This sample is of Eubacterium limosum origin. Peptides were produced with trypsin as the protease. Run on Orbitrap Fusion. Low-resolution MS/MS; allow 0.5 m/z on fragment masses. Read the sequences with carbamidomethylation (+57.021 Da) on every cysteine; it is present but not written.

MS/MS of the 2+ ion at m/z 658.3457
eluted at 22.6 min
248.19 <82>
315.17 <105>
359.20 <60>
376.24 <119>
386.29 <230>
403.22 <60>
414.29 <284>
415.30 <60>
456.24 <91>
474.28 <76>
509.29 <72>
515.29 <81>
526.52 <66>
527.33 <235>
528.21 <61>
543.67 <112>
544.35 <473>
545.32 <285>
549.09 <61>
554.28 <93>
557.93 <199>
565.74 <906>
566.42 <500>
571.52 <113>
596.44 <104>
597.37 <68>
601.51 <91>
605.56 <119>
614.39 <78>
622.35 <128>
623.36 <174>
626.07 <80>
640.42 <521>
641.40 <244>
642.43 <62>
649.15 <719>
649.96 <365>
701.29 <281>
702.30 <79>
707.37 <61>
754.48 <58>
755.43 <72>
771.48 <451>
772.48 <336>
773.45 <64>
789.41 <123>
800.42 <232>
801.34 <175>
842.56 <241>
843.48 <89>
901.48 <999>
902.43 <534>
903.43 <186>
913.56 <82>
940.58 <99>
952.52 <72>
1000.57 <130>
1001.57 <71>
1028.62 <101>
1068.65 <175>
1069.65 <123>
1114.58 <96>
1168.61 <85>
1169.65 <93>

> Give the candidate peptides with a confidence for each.
1. SSIDAAINPAQTK (prob. 0.99)

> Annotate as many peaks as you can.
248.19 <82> y2
315.17 <105> unknown
359.20 <60> y3-NH3
376.24 <119> y3
386.29 <230> y7^2
403.22 <60> b4
414.29 <284> unknown
415.30 <60> unknown
456.24 <91> b5-H2O
474.28 <76> b5
509.29 <72> unknown
515.29 <81> unknown
526.52 <66> unknown
527.33 <235> b6-H2O or y5-NH3
528.21 <61> unknown
543.67 <112> unknown
544.35 <473> y5
545.32 <285> unknown
549.09 <61> unknown
554.28 <93> unknown
557.93 <199> unknown
565.74 <906> unknown
566.42 <500> unknown
571.52 <113> y11^2
596.44 <104> unknown
597.37 <68> unknown
601.51 <91> unknown
605.56 <119> unknown
614.39 <78> unknown
622.35 <128> unknown
623.36 <174> unknown
626.07 <80> unknown
640.42 <521> b7-H2O
641.40 <244> unknown
642.43 <62> unknown
649.15 <719> precursor-H2O^2
649.96 <365> unknown
701.29 <281> unknown
702.30 <79> unknown
707.37 <61> unknown
754.48 <58> unknown
755.43 <72> b8-NH3
771.48 <451> y7
772.48 <336> unknown
773.45 <64> unknown
789.41 <123> unknown
800.42 <232> unknown
801.34 <175> unknown
842.56 <241> y8
843.48 <89> y8+i
901.48 <999> unknown
902.43 <534> unknown
903.43 <186> unknown
913.56 <82> y9
940.58 <99> b10
952.52 <72> unknown
1000.57 <130> unknown
1001.57 <71> unknown
1028.62 <101> y10
1068.65 <175> b11
1069.65 <123> b11+i
1114.58 <96> unknown
1168.61 <85> unknown
1169.65 <93> b12

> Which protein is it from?
Endolytic murein transglycosylase (mltG, A0AAC9W284), residues 449 to 461.

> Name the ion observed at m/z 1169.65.
It is b12 at m/z 1169.65: the first 12 residues (SSIDAAINPAQT), charge 1+.

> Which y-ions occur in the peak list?
y2, y3, y5, y7, y8, y9, y10 and y11.

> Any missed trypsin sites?
No.